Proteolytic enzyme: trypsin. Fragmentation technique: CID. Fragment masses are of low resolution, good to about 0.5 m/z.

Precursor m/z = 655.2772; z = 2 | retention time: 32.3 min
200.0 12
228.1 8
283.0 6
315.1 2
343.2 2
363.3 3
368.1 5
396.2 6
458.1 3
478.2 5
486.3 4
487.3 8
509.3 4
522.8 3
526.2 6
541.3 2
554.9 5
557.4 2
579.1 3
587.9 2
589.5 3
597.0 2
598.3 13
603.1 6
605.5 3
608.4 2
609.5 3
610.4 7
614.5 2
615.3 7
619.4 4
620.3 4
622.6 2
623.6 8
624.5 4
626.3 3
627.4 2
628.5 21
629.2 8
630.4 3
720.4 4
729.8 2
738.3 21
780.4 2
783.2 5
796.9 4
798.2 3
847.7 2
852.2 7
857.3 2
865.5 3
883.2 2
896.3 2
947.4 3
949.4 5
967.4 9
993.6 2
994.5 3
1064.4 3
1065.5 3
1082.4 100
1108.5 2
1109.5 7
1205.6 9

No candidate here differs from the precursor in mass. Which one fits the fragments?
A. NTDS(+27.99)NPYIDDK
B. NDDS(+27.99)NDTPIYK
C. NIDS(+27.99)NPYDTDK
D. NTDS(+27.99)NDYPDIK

NIDS(+27.99)NPYDTDK, labeled C.

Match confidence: 90%
Fragment matches: 200.0 [a2], 228.1 [b2], 315.1 [a3], 343.2 [b3], 363.3 [y3], 458.1 [b4], 478.2 [y4], 598.3 [y10^2], 738.3 [y6], 947.4 [b8], 949.4 [y8-H2O], 967.4 [y8], 1064.4 [y9-H2O], 1082.4 [y9]